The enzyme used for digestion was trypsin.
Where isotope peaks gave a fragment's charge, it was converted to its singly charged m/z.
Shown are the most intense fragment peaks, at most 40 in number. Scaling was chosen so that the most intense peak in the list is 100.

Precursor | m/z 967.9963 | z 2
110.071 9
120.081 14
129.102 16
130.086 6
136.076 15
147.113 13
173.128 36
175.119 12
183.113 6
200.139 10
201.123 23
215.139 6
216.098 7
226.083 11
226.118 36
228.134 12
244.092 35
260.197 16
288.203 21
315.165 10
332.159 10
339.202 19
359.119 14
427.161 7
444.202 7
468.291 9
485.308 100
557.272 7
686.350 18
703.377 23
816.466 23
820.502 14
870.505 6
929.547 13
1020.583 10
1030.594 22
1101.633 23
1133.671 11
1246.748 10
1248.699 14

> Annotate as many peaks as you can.
120.081 [F immonium]; 129.102 [y(1)-H2O]; 130.086 [y(1)-NH3]; 147.113 [y(1)]; 173.128 [a(2)]; 183.113 [b(2)-H2O]; 200.139 [int. LN-CO]; 201.123 [b(2)]; 215.139 [int. TI]; 216.098 [int. NE-CO]; 226.083 [int. NE-H2O]; 226.118 [int. PQ]; 228.134 [int. LN]; 244.092 [int. NE]; 260.197 [y(2)]; 315.165 [b(3)]; 332.159 [int. IW(+31.99)]; 339.202 [int. PQI]; 359.119 [int. NED]; 485.308 [y(4)]; 557.272 [int. IW(+31.99)PQ]; 686.350 [y(5)-NH3]; 703.377 [y(5)]; 816.466 [y(6)]; 929.547 [y(7)]; 1030.594 [y(8)]; 1101.633 [y(9)]; 1248.699 [y(10)]

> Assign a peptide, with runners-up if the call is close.
1. SLNEDQFATIIW(+31.99)PQIK (0.90)

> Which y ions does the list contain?
y1, y2, y4, y5, y6, y7, y8, y9 and y10.